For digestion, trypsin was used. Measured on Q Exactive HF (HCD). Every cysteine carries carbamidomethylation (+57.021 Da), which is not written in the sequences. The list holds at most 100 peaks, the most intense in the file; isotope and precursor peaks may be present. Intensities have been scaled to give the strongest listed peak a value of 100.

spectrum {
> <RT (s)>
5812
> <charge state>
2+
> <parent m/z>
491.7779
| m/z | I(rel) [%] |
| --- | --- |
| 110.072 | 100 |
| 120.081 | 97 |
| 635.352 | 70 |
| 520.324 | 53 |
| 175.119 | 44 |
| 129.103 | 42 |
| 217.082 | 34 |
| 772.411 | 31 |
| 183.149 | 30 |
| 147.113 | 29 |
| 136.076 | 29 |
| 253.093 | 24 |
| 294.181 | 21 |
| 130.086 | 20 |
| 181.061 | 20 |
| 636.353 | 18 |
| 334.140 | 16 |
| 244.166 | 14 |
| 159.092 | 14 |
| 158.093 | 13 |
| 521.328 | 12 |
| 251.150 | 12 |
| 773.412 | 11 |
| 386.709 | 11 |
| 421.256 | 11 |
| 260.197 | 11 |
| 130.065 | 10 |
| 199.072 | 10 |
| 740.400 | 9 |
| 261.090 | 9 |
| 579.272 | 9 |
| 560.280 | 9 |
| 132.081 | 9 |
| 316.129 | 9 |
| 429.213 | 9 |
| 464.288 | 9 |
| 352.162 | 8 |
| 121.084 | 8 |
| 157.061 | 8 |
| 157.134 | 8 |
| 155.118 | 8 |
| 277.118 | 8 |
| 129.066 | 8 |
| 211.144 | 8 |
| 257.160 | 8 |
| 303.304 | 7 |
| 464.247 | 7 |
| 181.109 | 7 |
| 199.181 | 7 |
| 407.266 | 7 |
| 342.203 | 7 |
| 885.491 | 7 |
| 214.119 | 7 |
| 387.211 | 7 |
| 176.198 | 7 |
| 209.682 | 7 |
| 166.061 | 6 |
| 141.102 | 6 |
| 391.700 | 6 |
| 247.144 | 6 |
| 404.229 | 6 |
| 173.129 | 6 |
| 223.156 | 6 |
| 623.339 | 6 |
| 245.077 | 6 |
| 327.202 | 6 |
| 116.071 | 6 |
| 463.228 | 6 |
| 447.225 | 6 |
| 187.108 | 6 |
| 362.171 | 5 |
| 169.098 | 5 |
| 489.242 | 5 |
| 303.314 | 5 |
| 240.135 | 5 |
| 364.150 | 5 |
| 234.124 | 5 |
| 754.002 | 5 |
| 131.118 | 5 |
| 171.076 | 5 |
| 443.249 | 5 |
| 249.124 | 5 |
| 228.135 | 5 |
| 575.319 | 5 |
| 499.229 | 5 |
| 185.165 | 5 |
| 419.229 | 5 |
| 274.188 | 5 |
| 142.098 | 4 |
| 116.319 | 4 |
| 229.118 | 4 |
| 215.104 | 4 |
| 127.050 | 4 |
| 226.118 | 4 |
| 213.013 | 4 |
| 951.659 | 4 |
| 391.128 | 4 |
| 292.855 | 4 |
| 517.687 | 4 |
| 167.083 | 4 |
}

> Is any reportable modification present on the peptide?
No, there is none to report.

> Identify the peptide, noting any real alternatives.
PLHDVFVR 99%

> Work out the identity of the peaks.
110.072 immonium H; 120.081 immonium F; 121.084 immonium F isotope; 158.093 y(1)-NH3; 175.119 y(1); 183.149 a(2); 187.108 int DV-CO; 211.144 b(2); 215.104 int DV; 223.156 int LH-CO; 247.144 int VF; 251.150 int LH; 253.093 int HD; 257.160 y(2)-NH3; 274.188 y(2); 352.162 int HDV; 362.171 int DVF; 386.709 y(6)^2; 387.211 y(6)^2 isotope; 404.229 y(3)-NH3; 421.256 y(3); 443.249 y(7)^2; 463.228 b(4); 499.229 int HDVF; 520.324 y(4); 521.328 y(4) isotope; 635.352 y(5); 636.353 y(5) isotope; 772.411 y(6); 773.412 y(6) isotope; 885.491 y(7)